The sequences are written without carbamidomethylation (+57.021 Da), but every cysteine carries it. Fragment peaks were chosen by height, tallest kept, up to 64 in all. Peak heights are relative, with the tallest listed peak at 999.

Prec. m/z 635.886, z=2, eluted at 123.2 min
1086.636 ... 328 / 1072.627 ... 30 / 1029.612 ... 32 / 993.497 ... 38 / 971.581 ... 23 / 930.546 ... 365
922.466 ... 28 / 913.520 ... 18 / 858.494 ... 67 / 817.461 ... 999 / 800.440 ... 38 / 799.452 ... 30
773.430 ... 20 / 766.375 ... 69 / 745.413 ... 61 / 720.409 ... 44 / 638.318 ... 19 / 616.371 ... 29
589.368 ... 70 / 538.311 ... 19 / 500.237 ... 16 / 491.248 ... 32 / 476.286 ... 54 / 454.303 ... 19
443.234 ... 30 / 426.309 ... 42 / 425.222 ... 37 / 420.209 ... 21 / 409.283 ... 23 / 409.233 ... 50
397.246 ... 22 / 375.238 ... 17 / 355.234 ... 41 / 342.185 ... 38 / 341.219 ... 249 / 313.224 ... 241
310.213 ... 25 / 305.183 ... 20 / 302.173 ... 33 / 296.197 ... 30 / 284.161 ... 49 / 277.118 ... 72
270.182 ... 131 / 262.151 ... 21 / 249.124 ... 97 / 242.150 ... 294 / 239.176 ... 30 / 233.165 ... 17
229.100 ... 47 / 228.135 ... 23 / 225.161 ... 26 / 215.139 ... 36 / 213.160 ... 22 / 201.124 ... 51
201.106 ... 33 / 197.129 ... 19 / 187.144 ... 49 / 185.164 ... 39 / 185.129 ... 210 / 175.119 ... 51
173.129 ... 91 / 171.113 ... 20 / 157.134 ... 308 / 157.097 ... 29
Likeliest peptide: ALGVLPMLTISR
Reliability: 99%
Next best: none found
Modifications: none; Elemental formula: C57H103N15O15S; Calculated mass: 1269.7479 Da; Matched intensity: 82%; Backbone bonds with an ion: 10 of 11; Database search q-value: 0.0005; Residues the ladder does not order: A1-L2
What each peak is:
1086.636 ... 328 <y10> / 1072.627 ... 30 <n/a> / 1029.612 ... 32 <y9> / 993.497 ... 38 <n/a> / 971.581 ... 23 <n/a> / 930.546 ... 365 <y8>
922.466 ... 28 <n/a> / 913.520 ... 18 <y8-NH3> / 858.494 ... 67 <n/a> / 817.461 ... 999 <y7> / 800.440 ... 38 <y7-NH3> / 799.452 ... 30 <y7-H2O>
773.430 ... 20 <n/a> / 766.375 ... 69 <n/a> / 745.413 ... 61 <n/a> / 720.409 ... 44 <y6> / 638.318 ... 19 <n/a> / 616.371 ... 29 <n/a>
589.368 ... 70 <y5> / 538.311 ... 19 <n/a> / 500.237 ... 16 <n/a> / 491.248 ... 32 <n/a> / 476.286 ... 54 <y4> / 454.303 ... 19 <b5>
443.234 ... 30 <int(PMLT)> / 426.309 ... 42 <a5> / 425.222 ... 37 <n/a> / 420.209 ... 21 <n/a> / 409.283 ... 23 <n/a> / 409.233 ... 50 <y7²⁺>
397.246 ... 22 <n/a> / 375.238 ... 17 <y3> / 355.234 ... 41 <n/a> / 342.185 ... 38 <int(LPM)> / 341.219 ... 249 <b4> / 313.224 ... 241 <a4>
310.213 ... 25 <int(VLP)> / 305.183 ... 20 <n/a> / 302.173 ... 33 <int(TIS)> / 296.197 ... 30 <n/a> / 284.161 ... 49 <int(TIS-H2O)> / 277.118 ... 72 <n/a>
270.182 ... 131 <int(LGV)> / 262.151 ... 21 <y2> / 249.124 ... 97 <n/a> / 242.150 ... 294 <b3> / 239.176 ... 30 <n/a> / 233.165 ... 17 <n/a>
229.100 ... 47 <int(PM)> / 228.135 ... 23 <n/a> / 225.161 ... 26 <n/a> / 215.139 ... 36 <int(LT)> / 213.160 ... 22 <int(VL)> / 201.124 ... 51 <int(IS)>
201.106 ... 33 <int(PM-CO)> / 197.129 ... 19 <int(LT-H2O)> / 187.144 ... 49 <int(LT-CO)> / 185.164 ... 39 <int(VL-CO)> / 185.129 ... 210 <b2> / 175.119 ... 51 <y1>
173.129 ... 91 <int(IS-CO)> / 171.113 ... 20 <int(LG)> / 157.134 ... 308 <a2> / 157.097 ... 29 <int(GV)>

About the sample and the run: Enzyme used for proteolysis: trypsin. The instrument used was Q Exactive.